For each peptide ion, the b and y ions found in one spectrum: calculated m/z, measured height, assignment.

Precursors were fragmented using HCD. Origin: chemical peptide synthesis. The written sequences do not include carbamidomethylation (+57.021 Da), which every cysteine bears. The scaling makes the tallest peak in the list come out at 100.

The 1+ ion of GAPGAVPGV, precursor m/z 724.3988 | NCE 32
175.108 <1%> = y2,
226.119 <50%> = b3,
272.160 <100%> = y3,
283.140 <9%> = b4,
354.177 <74%> = b5,
371.229 <13%> = y4,
453.246 <78%> = b6,
550.298 <2%> = b7,
596.340 <18%> = y7,
607.320 <2%> = b8

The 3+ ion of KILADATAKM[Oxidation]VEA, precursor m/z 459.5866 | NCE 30
219.098 <9%> = y2,
242.186 <3%> = b2,
271.171 <11%> = b5(2+),
306.689 <6%> = b6(2+),
355.270 <9%> = b3,
357.213 <11%> = b7(2+),
383.194 <9%> = y7(2+),
426.307 <40%> = b4,
456.779 <6%> = b9(2+),
530.297 <60%> = b10(2+),
541.334 <91%> = b5,
579.831 <60%> = b11(2+),
593.296 <23%> = y5,
612.372 <77%> = b6,
644.352 <11%> = b12(2+),
664.333 <37%> = y6,
713.419 <26%> = b7,
765.381 <9%> = y7,
784.456 <37%> = b8,
912.551 <100%> = b9

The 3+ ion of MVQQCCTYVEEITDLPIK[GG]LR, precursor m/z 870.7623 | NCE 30
175.119 <5%> = y1,
231.116 <6%> = b2,
288.203 <4%> = y2,
359.175 <8%> = b3,
370.742 <15%> = y5(2+),
427.285 <4%> = y6(2+),
487.233 <4%> = b4,
530.341 <6%> = y3,
535.322 <2%> = y8(2+),
643.425 <4%> = y4,
647.264 <4%> = b5,
740.478 <100%> = y5,
807.295 <3%> = b6,
853.562 <24%> = y6,
908.342 <7%> = b7,
968.589 <26%> = y7,
982.512 <1%> = y15(2+),
1062.527 <2%> = y16(2+),
1069.636 <49%> = y8,
1071.406 <13%> = b8,
1170.474 <7%> = b9,
1182.720 <9%> = y9,
1299.517 <4%> = b10,
1311.763 <7%> = y10,
1428.559 <4%> = b11,
1440.806 <7%> = y11,
1539.874 <3%> = y12,
1702.937 <1%> = y13

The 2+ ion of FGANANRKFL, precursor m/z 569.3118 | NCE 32
132.102 <7%> = y1,
205.097 <100%> = b2,
276.134 <24%> = b3,
279.170 <25%> = y2,
390.177 <15%> = b4,
407.265 <9%> = y3,
430.230 <9%> = b8(2+),
431.748 <32%> = y7(2+),
467.267 <40%> = y8(2+),
495.778 <82%> = y9(2+),
503.764 <74%> = b9(2+),
677.409 <44%> = y5,
748.446 <53%> = y6,
859.453 <45%> = b8,
862.489 <75%> = y7,
933.526 <36%> = y8,
990.548 <53%> = y9